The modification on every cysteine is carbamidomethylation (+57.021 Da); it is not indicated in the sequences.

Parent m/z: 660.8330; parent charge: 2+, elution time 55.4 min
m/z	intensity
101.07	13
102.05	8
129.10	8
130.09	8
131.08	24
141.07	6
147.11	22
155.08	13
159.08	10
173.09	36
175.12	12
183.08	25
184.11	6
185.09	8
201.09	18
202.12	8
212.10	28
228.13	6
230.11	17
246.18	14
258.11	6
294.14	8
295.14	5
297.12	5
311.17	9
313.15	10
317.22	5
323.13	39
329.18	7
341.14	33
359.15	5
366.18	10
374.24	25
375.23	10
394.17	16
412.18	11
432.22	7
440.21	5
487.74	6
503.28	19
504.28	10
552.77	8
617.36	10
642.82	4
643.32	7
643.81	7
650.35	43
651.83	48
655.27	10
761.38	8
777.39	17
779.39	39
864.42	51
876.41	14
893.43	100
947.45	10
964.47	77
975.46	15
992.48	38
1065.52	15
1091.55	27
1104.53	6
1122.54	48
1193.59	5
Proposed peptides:
- QTVQSCLETVR | 90%
- QTVQSCIETVR | 10%
The I/L forms fit the peaks equally well.
Modifications: only the fixed ones; Error: +0.8 ppm; Observed mass: 1319.651 Da
Fragment assignments (top candidate): [(101.07, "a1"), (102.05, "imm. E"), (175.12, "y1"), (202.12, "a2"), (212.10, "b2-H2O"), (230.11, "b2"), (311.17, "b3-H2O"), (329.18, "b3"), (375.23, "y3"), (440.21, "b4-NH3"), (487.74, "y8-H2O²⁺"), (504.28, "y4"), (617.36, "y5"), (651.83, "p-H2O²⁺"), (777.39, "y6"), (864.42, "y7"), (975.46, "y8-NH3"), (992.48, "y8"), (1091.55, "y9")]
Likely interfering peptide: EAGTANEFEGAVK (2+), giving y1 147.11, b2 201.09, y2 246.18, b3 258.11, y3 317.22, b4 359.15, y4 374.24, y5 503.28, y6 650.35, y7 779.39, y8 893.43, y9 964.47, y10 1065.52, y11 1122.54

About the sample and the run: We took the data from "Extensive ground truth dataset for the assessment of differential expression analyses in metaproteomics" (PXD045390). The protease used was trypsin. Mass spectrometer: Orbitrap Exploris 480. Fragmentation method: HCD.